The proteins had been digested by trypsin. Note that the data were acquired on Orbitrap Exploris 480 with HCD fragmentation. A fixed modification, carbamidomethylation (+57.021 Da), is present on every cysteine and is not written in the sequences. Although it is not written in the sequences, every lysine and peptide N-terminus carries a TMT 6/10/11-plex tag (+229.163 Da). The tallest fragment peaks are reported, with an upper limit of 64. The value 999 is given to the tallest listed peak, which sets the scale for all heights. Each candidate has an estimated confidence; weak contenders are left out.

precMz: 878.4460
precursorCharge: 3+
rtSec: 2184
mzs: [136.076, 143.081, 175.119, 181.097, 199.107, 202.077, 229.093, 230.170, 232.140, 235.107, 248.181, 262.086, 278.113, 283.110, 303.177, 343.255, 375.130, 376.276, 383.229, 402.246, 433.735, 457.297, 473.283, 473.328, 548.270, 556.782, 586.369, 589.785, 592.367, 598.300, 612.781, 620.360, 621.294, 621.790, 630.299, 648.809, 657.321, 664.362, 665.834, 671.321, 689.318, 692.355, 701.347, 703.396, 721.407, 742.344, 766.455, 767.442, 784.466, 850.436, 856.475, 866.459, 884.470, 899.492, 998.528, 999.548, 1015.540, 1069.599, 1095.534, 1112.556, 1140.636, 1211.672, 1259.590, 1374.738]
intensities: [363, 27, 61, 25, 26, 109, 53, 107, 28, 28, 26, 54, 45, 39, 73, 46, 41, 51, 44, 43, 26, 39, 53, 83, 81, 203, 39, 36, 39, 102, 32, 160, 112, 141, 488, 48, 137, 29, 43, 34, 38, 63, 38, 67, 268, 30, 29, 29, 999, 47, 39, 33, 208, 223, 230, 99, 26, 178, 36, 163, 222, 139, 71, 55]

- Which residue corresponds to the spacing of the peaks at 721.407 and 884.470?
  With a residue mass of 163.063, tyrosine (Y) matches the gap of 163.063.

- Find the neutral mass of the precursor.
  2632.316 Da, the result of (m/z minus 1.00728) times 3.

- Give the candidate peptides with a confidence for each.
  LGGYTYNNM[Oxidation]YAAAVDPTLAVAGR
Match probability: 99%

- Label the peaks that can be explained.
  - immonium Y, 136.076
- int AA, 143.081
- y1+, 175.119
- int PT-H2O, 181.097
- int PT, 199.107
- int NN, 229.093
- whole tag, 230.170
- y2+, 232.140
- int YA, 235.107
- int NM[Oxidation], 262.086
- int YN, 278.113
- y3+, 303.177
- b1+, 343.255
- int PTLA, 383.229
- y4+, 402.246
- b3+, 457.297
- y5+, 473.283
- y6+, 586.369
- a4+, 592.367
- b4+, 620.360
- b5-H2O+, 703.396
- b5+, 721.407
- y8-H2O+, 766.455
- y8-NH3+, 767.442
- y8+, 784.466
- a6+, 856.475
- b6-H2O+, 866.459
- b6+, 884.470
- y9+, 899.492
- y11+, 1069.599
- b8-NH3+, 1095.534
- b8+, 1112.556
- y12+, 1140.636
- y13+, 1211.672
- b9+, 1259.590
- y14+, 1374.738

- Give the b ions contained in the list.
  b1, b3, b4, b5, b6, b8 and b9.

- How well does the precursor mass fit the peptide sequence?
  The deviation from the calculated m/z of 878.4459 is +0.1 ppm.

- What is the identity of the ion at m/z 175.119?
  That's y1+ at m/z 175.119, in other words the last residue (R), charge 1+.